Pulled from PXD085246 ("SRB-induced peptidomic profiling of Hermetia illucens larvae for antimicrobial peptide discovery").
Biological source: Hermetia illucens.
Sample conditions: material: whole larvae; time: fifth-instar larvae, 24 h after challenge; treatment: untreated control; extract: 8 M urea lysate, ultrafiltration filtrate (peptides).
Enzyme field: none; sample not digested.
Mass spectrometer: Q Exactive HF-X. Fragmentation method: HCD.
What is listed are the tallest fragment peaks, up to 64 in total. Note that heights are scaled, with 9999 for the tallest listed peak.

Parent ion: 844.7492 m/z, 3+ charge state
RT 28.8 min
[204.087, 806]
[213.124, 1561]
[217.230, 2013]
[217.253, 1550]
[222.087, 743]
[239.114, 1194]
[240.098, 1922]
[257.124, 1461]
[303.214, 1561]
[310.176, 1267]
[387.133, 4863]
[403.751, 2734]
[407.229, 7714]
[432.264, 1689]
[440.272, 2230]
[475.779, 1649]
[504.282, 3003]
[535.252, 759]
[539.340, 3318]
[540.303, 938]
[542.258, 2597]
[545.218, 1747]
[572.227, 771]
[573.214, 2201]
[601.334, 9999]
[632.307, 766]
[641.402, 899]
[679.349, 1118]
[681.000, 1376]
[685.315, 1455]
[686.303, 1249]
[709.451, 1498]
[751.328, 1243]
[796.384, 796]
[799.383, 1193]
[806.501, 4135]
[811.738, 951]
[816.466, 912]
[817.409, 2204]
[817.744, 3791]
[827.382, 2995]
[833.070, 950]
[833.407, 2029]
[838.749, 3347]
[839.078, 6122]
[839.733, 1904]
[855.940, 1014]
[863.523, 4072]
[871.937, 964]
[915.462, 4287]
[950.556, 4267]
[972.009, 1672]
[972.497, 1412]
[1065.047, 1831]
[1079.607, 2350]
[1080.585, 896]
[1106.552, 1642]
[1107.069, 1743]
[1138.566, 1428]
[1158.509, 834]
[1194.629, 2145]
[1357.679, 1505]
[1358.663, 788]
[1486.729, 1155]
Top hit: QQM(ox)WISKQEYDESGPGIVHRK
Reliability: almost certain, 99%
Molecular formula: C110H170N32O35S; Mass error: +1.2 ppm; Matched intensity: 54%; Bonds covered: 16 of 20; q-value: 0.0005; Measured neutral mass: 2531.226 Da; Residues whose order the peaks leave open: K7-Q8, G16-I17, R20-K21
Fragment assignments: 303.21 [y2] | 440.27 [y3] | 539.34 [y4] | 709.45 [y6] | 806.50 [y7] | 403.75 [y7(2+)] | 863.52 [y8] | 432.26 [y8(2+)] | 950.56 [y9] | 475.78 [y9(2+)] | 1079.61 [y10] | 540.30 [y10(2+)] | 1194.63 [y11] | 1357.68 [y12] | 679.35 [y12(2+)] | 1486.73 [y13] | 871.94 [y15(2+)] | 915.46 [y16(2+)] | 972.01 [y17(2+)] | 1065.05 [y18(2+)] | 1138.57 [y19(2+)] | 257.12 [b2] | 799.38 [y14-17(2+)] | 239.11 [b2-18] | 240.10 [b2-17] | 387.13 [b3-17] | 572.23 [b4-18] | 573.21 [b4-17] | 685.32 [b5-18] | 686.30 [b5-17] | 1158.51 [b9-17] | 838.75 [precursor-18(3+)] | 839.08 [precursor-17(3+)]